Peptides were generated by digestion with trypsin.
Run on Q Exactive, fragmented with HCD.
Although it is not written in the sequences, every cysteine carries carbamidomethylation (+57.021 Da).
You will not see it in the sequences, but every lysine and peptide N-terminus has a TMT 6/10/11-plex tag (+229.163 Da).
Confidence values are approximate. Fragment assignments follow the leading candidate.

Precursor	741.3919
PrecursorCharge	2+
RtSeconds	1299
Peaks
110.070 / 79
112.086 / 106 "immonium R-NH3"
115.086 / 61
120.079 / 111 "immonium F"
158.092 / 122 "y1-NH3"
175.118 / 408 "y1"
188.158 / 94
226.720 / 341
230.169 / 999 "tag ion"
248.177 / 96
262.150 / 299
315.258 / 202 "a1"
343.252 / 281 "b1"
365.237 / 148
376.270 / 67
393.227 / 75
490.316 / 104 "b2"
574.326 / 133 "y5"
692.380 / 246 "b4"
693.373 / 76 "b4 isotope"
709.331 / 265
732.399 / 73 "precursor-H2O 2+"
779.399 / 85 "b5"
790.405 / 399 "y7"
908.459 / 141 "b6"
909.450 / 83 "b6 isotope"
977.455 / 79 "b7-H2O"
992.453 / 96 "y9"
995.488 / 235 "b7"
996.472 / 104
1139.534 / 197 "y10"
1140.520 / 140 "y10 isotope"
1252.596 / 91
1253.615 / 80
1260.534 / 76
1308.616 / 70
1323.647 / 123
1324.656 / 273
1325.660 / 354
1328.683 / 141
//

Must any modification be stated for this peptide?
The answer is no.

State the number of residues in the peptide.
Its length is 11 residues.

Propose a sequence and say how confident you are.
- LFSDSESIQAR (0.99)

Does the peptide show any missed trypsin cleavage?
It has none.

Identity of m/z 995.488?
The identity of the m/z 995.488 peak is b7: the first 7 residues (LFSDSES), charge 1+.

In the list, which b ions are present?
b1, b2, b4, b5, b6 and b7.